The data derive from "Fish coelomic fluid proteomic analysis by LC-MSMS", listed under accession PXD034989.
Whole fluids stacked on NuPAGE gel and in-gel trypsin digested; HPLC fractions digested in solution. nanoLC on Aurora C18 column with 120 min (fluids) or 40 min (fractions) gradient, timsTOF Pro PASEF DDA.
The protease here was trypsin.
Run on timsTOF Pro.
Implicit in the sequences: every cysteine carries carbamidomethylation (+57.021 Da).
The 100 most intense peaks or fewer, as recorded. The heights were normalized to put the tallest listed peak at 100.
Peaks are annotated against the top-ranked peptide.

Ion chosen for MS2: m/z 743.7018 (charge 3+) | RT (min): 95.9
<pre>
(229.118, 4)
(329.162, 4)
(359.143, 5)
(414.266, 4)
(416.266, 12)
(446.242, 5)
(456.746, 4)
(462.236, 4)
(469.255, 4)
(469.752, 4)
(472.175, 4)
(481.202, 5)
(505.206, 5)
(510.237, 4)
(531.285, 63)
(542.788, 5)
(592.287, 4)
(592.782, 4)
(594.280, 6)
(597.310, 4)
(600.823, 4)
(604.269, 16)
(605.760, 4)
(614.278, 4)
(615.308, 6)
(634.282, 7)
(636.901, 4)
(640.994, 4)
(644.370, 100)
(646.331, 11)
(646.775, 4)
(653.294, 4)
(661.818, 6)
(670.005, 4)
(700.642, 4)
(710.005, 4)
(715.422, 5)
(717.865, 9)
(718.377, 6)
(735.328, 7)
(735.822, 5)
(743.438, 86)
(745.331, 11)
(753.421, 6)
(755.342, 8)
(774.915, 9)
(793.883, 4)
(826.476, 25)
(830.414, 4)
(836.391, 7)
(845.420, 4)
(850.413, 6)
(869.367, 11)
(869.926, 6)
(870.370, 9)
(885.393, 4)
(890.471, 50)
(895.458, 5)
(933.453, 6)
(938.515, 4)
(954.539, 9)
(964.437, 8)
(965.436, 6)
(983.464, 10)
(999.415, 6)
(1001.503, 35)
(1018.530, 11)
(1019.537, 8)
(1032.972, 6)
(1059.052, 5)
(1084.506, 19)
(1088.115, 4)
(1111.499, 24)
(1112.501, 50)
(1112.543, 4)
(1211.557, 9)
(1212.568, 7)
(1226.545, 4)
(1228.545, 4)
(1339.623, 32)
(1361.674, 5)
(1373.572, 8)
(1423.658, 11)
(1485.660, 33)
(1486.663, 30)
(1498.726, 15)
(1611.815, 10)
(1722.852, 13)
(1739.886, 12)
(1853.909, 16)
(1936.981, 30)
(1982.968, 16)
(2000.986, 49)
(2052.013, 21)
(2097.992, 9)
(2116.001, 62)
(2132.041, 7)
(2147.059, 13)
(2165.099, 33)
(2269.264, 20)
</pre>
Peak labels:
* 229.118 = b2
* 416.266 = y3
* 481.202 = internal HDEV
* 505.206 = internal DFNQ
* 531.285 = y4
* 615.308 = y10-NH3++
* 644.370 = y5
* 735.328 = b12-NH3++
* 826.476 = y7-CH4SO
* 850.413 = b7-H2O
* 890.471 = y7
* 954.539 = y8-CH4SO
* 983.464 = b8
* 1001.503 = y8-NH3
* 1018.530 = y8
* 1019.537 = y8 isotope
* 1084.506 = a9
* 1112.501 = b9
* 1211.557 = b10
* 1212.568 = b10 isotope
* 1339.623 = b11
* 1361.674 = y11
* 1498.726 = y12
* 1611.815 = y13
* 1722.852 = y14-NH3
* 1739.886 = y14
* 1853.909 = y15
* 1936.981 = y16-CH4SO
* 1982.968 = y16-H2O
* 2000.986 = y16
* 2052.013 = y17-CH4SO
* 2097.992 = y17-H2O
* 2116.001 = y17
Assignment: IDFNQLHDEVQM[Oxidation]VLDQIR, very high, 99%
Intensity explained: 56% | Bonds covered: 14 of 17 | Residues whose order the peaks leave open: M12-V13, Q16-R18